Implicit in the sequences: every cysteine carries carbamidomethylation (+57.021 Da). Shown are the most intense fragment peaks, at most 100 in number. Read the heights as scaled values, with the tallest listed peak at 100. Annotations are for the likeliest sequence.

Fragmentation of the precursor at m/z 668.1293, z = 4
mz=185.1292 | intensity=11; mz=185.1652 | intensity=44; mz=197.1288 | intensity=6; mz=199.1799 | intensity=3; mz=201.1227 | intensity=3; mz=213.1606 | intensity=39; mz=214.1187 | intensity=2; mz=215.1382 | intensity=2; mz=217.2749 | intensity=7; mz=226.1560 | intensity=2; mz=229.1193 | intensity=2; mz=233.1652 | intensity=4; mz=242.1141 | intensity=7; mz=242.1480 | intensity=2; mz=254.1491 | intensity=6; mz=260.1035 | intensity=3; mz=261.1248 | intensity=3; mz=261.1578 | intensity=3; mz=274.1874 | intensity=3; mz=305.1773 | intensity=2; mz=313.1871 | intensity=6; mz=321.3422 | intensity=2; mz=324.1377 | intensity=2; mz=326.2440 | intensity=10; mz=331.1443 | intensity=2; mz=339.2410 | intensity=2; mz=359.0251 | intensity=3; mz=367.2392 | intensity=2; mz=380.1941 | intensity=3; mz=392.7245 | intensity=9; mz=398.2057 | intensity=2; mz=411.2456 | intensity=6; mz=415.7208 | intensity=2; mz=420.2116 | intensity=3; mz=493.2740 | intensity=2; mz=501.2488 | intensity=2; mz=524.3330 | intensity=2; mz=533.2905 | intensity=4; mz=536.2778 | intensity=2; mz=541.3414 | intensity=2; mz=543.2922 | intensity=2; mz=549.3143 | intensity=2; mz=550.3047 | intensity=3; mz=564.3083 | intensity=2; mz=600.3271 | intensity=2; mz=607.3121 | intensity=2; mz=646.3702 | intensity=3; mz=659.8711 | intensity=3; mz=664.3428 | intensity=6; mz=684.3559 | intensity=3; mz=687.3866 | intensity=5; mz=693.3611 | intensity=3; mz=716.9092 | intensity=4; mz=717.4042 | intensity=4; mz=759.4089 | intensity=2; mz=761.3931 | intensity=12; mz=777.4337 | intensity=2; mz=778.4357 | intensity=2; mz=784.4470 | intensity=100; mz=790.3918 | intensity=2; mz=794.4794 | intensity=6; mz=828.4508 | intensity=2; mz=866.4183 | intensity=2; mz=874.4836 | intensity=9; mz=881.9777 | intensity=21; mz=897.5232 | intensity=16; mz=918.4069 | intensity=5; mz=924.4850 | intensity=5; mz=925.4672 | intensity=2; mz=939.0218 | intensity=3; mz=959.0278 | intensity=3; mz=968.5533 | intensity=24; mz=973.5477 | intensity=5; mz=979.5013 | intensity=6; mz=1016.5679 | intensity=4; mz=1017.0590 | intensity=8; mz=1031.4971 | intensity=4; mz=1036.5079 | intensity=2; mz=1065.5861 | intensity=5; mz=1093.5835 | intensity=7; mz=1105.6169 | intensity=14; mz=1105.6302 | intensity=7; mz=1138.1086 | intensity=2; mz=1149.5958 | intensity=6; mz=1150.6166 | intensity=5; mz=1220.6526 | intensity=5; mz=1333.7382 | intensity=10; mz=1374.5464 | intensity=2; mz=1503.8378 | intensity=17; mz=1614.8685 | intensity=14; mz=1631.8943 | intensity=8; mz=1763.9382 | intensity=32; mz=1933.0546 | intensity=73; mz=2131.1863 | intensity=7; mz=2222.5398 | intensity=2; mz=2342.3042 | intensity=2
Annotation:
  274.1874 y2 +VR
  411.2456 y3 +H
  524.3330 y4 +L
  687.3866 y5 +Y
  784.4470 y6 +P
  392.7245 y6^2
  897.5232 y7 +I
  968.5533 y8 +A
  1105.6302 y9 +H
  1220.6526 y10 +D
  1333.7382 y11 +L
  716.9092 y12^2 +V
  1503.8378 y13 +A
  1631.8943 y14 +Q
  881.9777 y15^2 +M
  1933.0546 y17 +GI
  1016.5679 y18^2 +V
  1093.5835 y20^2 +GP
  213.1606 b2 +LV
  326.2440 b3 +L
  541.3414 b6 +ASG
  794.4794 b9 +PVG
  1614.8685 y14-17
  185.1652 a2
  185.1292 internal LA
  197.1288 internal PV
  201.1227 internal LD-28
  229.1193 internal LD
  242.1141 internal SGP
  254.1491 internal GPV
  261.1248 internal PY
  331.1443 internal MQA
  717.4042 y12^2 13C
Possible peptides:
1. LVLASGPVGIMQAVLDHAIPYLHVR: confident
Modifications: none
Formula: C123H201N33O31S
Calculated monoisotopic mass: 2668.4887 Da
Mass error: -0.2 ppm
Intensity explained: 66%
Cleavages seen: 21 of 24
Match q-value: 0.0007
Residues the ladder does not order: L1-V2, A4-S5, V24-R25

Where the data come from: The sample analysed here came from Danio rerio. Sample conditions: material: regenerating mandible tissue. Cleavage enzyme: trypsin. The mass spectrometer was Q Exactive HF. Processing: isotope clusters collapsed and converted to charge 1; other peaks left as measured.